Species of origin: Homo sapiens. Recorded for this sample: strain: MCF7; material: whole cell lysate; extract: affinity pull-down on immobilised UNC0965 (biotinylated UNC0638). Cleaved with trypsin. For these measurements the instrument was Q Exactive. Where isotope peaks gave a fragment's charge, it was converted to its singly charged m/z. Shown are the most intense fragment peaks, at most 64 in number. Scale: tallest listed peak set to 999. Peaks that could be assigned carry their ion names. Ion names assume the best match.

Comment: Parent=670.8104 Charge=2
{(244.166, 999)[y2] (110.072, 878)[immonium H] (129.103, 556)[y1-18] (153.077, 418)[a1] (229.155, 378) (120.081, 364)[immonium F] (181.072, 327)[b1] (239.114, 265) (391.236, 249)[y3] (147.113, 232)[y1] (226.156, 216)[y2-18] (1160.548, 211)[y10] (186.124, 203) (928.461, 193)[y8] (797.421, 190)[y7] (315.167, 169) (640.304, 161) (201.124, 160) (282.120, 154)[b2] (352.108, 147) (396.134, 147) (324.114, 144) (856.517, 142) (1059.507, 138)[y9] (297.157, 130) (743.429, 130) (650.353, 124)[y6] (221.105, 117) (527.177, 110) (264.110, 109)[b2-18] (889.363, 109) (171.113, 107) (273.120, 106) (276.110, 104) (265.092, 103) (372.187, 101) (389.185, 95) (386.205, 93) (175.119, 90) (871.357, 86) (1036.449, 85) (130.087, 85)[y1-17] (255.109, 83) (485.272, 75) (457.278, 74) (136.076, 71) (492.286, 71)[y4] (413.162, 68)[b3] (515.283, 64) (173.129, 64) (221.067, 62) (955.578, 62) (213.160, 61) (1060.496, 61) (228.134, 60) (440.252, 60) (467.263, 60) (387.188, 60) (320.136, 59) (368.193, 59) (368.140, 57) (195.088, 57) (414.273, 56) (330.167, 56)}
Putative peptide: (carb)-HTMMFSATFPK
Match confidence: probable, 90%
Modified residues: carbamylation on the N-terminus | Share of listed intensity explained: 54% | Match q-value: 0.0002 | Observed mass: 1339.606 Da | Order not fixed by the main ion series: S6-A7